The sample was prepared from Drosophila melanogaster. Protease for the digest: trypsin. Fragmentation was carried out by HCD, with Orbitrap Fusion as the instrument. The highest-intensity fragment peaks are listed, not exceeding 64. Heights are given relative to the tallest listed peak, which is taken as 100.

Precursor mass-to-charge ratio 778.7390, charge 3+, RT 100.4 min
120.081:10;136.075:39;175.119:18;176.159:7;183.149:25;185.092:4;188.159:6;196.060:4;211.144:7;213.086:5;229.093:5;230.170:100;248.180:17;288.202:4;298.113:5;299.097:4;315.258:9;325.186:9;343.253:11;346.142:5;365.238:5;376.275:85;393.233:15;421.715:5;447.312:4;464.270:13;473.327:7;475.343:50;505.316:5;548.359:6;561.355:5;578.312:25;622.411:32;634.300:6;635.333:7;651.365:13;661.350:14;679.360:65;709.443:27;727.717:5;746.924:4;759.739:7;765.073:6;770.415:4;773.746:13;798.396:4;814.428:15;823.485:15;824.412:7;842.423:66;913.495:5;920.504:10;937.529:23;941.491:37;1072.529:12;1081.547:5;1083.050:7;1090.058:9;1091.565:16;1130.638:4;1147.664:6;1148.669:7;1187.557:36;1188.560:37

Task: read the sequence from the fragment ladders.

The precursor at m/z 778.7390 with charge 3+ has a neutral mass of 2333.195 Da.

Reading the y ions from the C-terminus, with water plus a proton (19.018) as the start:
y1 376.275: +357.257 = K(+229.16)
y2 475.343: +99.068 = V
y3 622.411: +147.068 = F
y4 709.443: +87.032 = S
y5 823.485: +114.042 = N
y6 937.529: +114.044 = N
y8 1147.664: +210.135 = a gap that may be L/I + P (this step gives no order)
Intact peptide (MH+) less the final y ion: 1186.54 = unidentified residues

From the N-terminus, the b series, with one proton (1.007) as its origin:
b1 393.233: +392.226 = Y with the terminal +229.16
b2 464.270: +71.037 = A
b3 578.312: +114.042 = N
b4 679.360: +101.048 = T
b5 842.423: +163.063 = Y
b6 941.491: +99.068 = V
b7 1072.529: +131.038 = M
b8 1187.557: +115.028 = D

Result: [TMT6plex]-YANTYVMD{210.135}NNSFVK[TMT6plex], incomplete where a mass is shown.

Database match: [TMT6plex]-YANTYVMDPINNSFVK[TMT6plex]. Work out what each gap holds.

210.135 = PI (calculated 210.137)
Its calculated mass is 2333.213 Da, and the precursor gives 2333.195.

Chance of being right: 90%
Peaks accounted for: 376.275 (y1 +K[TMT6plex]) | 475.343 (y2 +V) | 622.411 (y3 +F) | 709.443 (y4 +S) | 823.485 (y5 +N) | 937.529 (y6 +N) | 1147.664 (y8 +PI) | 393.233 (b1 +[TMT6plex]-Y) | 464.270 (b2 +A) | 578.312 (b3 +N) | 679.360 (b4 +T) | 842.423 (b5 +Y) | 941.491 (b6 +V) | 1072.529 (b7 +M) | 1187.557 (b8 +D) | 920.504 (y6-NH3) | 1130.638 (y8-NH3) | 661.350 (b4-H2O) | 824.412 (b5-H2O) | 365.238 (a1) | 651.365 (a4) | 814.428 (a5) | 913.495 (a6) | 183.149 (int. PI-CO) | 185.092 (int. DP-CO) | 211.144 (int. PI) | 213.086 (int. DP) | 229.093 (int. NN) | 325.186 (int. PIN) | 346.142 (int. VMD) | 120.081 (imm. F) | 136.075 (imm. Y) | 230.170 (whole tag) | 1148.669 (y8 13C) | 1188.560 (b8 13C)